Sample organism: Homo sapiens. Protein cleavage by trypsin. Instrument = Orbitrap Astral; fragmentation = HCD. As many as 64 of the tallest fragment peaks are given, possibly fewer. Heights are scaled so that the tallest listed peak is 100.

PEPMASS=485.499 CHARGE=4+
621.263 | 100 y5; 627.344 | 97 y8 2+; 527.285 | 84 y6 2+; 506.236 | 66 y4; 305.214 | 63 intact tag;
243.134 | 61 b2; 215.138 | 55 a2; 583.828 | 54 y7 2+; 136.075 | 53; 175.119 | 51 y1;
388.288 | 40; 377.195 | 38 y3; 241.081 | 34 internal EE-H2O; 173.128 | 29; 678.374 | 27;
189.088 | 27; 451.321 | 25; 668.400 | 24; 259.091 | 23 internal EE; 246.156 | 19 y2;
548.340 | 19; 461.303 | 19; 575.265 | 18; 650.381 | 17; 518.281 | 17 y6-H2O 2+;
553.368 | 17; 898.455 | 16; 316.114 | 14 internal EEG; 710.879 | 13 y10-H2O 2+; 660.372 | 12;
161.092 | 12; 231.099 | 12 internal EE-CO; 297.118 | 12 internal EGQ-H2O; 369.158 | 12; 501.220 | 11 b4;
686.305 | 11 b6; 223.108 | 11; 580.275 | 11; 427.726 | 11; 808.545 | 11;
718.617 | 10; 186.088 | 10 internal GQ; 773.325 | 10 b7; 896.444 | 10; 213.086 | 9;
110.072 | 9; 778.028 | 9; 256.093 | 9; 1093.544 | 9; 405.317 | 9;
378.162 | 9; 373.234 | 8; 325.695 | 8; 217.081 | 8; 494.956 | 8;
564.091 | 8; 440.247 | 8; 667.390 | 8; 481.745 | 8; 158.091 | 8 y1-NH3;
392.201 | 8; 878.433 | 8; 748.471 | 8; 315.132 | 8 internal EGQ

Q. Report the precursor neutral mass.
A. 1937.967 Da, the result of (m/z minus 1.00728) times 4.

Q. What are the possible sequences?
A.
1. LEEEGQSLK(tmtpro)DEMAR - firm, 99%

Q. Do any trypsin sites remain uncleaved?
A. 1 (after K9).

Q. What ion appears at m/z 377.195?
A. m/z 377.195 = y3; the last 3 residues (MAR), charge 1+.

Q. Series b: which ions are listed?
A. b2, b4, b6 and b7.